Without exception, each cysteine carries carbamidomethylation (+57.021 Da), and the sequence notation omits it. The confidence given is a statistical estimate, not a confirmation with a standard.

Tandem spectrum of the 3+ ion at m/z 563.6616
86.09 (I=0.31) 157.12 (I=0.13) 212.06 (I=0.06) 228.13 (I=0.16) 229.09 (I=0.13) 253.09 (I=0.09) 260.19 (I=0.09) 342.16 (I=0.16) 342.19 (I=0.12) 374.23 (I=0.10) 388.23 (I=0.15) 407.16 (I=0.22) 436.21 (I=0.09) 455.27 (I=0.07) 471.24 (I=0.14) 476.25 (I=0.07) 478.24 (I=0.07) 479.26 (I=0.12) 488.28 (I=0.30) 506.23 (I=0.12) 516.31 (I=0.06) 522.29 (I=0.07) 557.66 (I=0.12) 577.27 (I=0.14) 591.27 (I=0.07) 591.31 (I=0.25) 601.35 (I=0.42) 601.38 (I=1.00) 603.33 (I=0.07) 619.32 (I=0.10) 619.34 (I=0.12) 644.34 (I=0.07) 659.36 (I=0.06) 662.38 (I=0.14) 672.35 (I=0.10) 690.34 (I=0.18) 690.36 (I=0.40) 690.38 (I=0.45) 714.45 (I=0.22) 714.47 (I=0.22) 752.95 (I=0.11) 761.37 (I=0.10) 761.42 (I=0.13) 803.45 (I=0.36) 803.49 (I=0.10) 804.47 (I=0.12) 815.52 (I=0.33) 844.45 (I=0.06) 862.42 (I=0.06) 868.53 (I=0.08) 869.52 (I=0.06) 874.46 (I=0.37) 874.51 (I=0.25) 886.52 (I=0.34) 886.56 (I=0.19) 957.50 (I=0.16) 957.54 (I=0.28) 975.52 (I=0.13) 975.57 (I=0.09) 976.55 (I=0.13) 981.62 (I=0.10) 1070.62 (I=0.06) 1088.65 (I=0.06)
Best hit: AIGPHDVLATLLNNLK
Conf.: secure, 99%
Alternatives: n/a
Theoretical neutral mass: 1687.9621 Da
Mass error: +0.5 ppm
Matched intensity: 46%
Bond coverage: 10 of 15
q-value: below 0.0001
Source protein: Splicing factor 3B subunit 1 (SF3B1, O75533)
Species: Homo sapiens
Residues the ladder does not order: A1-H5, L15-K16
Assigned peaks:
y2 260.19
y3 374.23
internal GPHD 407.16
b5 476.25
b10-H2O^2+ 479.26
y4 488.28
parent-H2O^3+ 557.66
b6 591.27
b12^2+ 601.35
y5 601.38
b7-H2O 672.35
b7 690.36
y6 714.45
b8 803.45
y8-H2O 868.53
y8-NH3 869.52
b9 874.46
y8 886.52
b10-H2O 957.50
b10 975.52
y9-H2O 981.62
b11-H2O 1070.62

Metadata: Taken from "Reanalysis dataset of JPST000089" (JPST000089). Material from Homo sapiens was analysed. Peptides were identified with three search engines combined by a search-engine-independent score at 1% false discovery rate. Runs appear to be repeated analyses of one cell line without experimental groups. The proteins were cleaved with trypsin. Tandem mass spectra were obtained on TripleTOF 5600.